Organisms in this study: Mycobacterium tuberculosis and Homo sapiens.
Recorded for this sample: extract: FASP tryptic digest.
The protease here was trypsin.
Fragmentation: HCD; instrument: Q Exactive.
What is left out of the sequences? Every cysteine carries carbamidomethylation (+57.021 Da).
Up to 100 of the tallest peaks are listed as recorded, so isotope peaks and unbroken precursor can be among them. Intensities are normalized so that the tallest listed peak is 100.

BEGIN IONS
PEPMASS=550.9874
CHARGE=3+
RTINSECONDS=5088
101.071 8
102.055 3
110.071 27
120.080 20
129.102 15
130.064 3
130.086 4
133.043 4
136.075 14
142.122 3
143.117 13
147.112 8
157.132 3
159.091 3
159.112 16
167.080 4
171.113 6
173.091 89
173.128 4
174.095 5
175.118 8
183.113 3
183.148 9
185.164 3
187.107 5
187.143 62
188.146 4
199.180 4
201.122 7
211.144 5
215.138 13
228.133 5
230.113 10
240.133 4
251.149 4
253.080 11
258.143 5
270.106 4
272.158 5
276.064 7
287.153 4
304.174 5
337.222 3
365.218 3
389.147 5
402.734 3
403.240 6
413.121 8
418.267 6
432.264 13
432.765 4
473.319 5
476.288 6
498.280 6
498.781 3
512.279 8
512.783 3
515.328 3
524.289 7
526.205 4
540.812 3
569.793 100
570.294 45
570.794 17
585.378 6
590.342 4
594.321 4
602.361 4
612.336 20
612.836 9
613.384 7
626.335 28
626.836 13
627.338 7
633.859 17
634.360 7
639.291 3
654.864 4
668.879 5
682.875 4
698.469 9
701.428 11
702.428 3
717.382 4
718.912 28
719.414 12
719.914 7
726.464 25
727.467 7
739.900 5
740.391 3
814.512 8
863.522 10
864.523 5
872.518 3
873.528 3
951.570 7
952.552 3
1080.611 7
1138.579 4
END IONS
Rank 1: TLGISVEHLVEGLRK (99%)
Theoretical neutral mass: 1649.9465 Da
Mass error: -3.7 ppm
Backbone bonds with an ion: 11 of 14
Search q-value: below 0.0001
Protein: Secretoglobin family 3A member 2 (SCGB3A2, Q96PL1)
Protein positions: 55-69
Measured neutral mass: 1649.940 Da
Order not fixed by the main ion series: T1-L2, G12-R14
Peak assignments:
  187.143 a2
  718.912 y13^2
  110.071 imm(H)
  633.859 y11^2
  129.102 y1-H2O
  215.138 b2
  719.414 y13^2 isotope
  701.428 y6
  147.112 y1
  814.512 y7
  951.570 y8
  634.360 y11^2 isotope
  1080.611 y9
  719.914 y13^2 2nd isotope
  476.288 y8^2
  473.319 y4
  258.143 GIS internal
  272.158 b3
  240.133 GIS-H2O internal
  188.146 a2 isotope
  130.086 y1-NH3
  602.361 y5
  590.342 y10^2
  702.428 y6 isotope
  102.055 imm(E)
  540.812 y9^2